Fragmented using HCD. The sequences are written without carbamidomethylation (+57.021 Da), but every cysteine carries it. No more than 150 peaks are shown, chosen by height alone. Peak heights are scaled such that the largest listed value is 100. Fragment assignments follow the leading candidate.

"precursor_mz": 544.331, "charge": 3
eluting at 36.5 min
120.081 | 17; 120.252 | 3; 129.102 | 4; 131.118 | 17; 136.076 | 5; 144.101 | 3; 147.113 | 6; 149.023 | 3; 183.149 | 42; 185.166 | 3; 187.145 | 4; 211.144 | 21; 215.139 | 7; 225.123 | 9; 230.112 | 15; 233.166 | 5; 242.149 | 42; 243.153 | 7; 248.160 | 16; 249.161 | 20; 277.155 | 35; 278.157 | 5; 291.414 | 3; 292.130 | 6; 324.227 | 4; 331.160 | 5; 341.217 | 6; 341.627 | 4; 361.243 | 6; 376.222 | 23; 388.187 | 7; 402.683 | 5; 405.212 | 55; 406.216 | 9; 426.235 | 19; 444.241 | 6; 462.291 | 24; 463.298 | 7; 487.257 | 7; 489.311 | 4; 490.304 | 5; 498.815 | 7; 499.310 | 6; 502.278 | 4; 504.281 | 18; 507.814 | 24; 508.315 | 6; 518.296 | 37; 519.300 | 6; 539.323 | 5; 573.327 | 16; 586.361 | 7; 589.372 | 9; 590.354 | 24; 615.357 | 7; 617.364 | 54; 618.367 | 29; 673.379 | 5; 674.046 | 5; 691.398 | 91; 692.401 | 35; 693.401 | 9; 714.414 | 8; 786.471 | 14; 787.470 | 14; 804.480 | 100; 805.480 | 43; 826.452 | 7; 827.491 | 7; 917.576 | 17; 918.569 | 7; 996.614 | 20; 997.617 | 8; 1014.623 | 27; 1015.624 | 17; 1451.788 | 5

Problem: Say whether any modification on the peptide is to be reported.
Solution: No, there is none to report.

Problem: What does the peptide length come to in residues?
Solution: Number of residues: 14.

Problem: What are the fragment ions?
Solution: {"804.480": "y(7)", "691.398": "y(6)", "405.212": "b(3)", "617.364": "b(5)", "805.480": "y(7) M+1", "183.149": "int. PI-CO", "242.149": "b(2)", "518.296": "b(4)", "692.401": "y(6) M+1", "277.155": "int. YL", "618.367": "b(5) M+1", "1014.623": "y(9)", "462.291": "y(4)", "507.814": "y(9)^2", "590.354": "y(5)", "376.222": "int. YLV", "211.144": "int. PI", "996.614": "y(9)-H2O", "249.161": "int. YL-CO", "504.281": "int. QYLV", "1015.624": "y(9) M+1", "917.576": "y(8)", "248.160": "y(2)", "573.327": "y(5)-NH3", "230.112": "int. TQ", "786.471": "y(7)-H2O", "787.470": "y(7)-H2O M+1", "406.216": "b(3) M+1", "693.401": "y(6) M+2", "225.123": "b(2)-NH3", "589.372": "a(5)", "714.414": "b(6)", "997.617": "y(9)-H2O M+1", "463.298": "y(4) M+1", "827.491": "b(7)", "215.139": "int. LT", "498.815": "y(9)-H2O^2", "243.153": "b(2) M+1", "388.187": "b(3)-NH3", "519.300": "b(4) M+1", "508.315": "y(9)^2 M+1", "361.243": "y(3)", "444.241": "int. LTQT", "147.113": "y(1)", "292.130": "int. QY", "278.157": "int. YL M+1", "673.379": "y(6)-H2O", "136.076": "imm Y", "490.304": "a(4)", "331.160": "int. TQT", "129.102": "y(1)-H2O", "324.227": "int. PIL", "187.145": "int. LT-CO"}

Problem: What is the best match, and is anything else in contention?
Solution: LQYLVPILTQTLTK 0.99